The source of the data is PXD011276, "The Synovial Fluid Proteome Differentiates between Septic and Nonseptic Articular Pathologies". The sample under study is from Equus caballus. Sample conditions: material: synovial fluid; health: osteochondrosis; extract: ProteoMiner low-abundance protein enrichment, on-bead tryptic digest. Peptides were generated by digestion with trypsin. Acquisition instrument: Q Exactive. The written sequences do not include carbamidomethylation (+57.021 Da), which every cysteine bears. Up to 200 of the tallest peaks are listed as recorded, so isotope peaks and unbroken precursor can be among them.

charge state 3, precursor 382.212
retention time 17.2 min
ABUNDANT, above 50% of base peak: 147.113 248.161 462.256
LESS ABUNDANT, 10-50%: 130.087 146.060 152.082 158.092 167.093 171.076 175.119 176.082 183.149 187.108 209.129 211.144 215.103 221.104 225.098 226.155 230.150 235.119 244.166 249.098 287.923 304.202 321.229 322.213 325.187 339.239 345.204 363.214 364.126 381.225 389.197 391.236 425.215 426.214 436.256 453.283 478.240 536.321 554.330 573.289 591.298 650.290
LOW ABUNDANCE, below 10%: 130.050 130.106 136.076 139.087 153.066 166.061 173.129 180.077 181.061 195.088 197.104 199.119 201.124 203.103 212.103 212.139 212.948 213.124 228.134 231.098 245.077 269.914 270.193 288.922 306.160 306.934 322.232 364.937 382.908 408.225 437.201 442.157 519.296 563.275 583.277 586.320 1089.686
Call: KPLNTEDVTK [0.99]
Mods: none
Matched intensity: 51%
Backbone bonds with an ion: 7 of 9
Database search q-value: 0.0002
Source protein: Coagulation factor XIII A chain (F13A1, F6UZI2)
Position in protein: 505-514
Protein's organism: Equus caballus
Order not fixed by the main ion series: K1-P2, D7-V8
Assigned peaks: y1 +K 147.113, y2 +T 248.161, y4 +DV 462.256, y5 +E 591.298, b2 +KP 226.155, b3 +L 339.239, b4 +N 453.283, b5 +T 554.330, y1-NH3 130.087, y2-H2O 230.150, y5-H2O 573.289, b2-NH3 209.129, b3-H2O 321.229, b3-NH3 322.213, b4-NH3 436.256, b5-H2O 536.321, internal VT-CO 173.129, internal PL-CO 183.149, internal DV-CO 187.108, internal VT 201.124, internal TE-CO 203.103, internal PL 211.144, internal DV 215.103, internal LN 228.134, internal TE 231.098, internal ED 245.077, internal PLN 325.187, b3-H2O isotope 322.232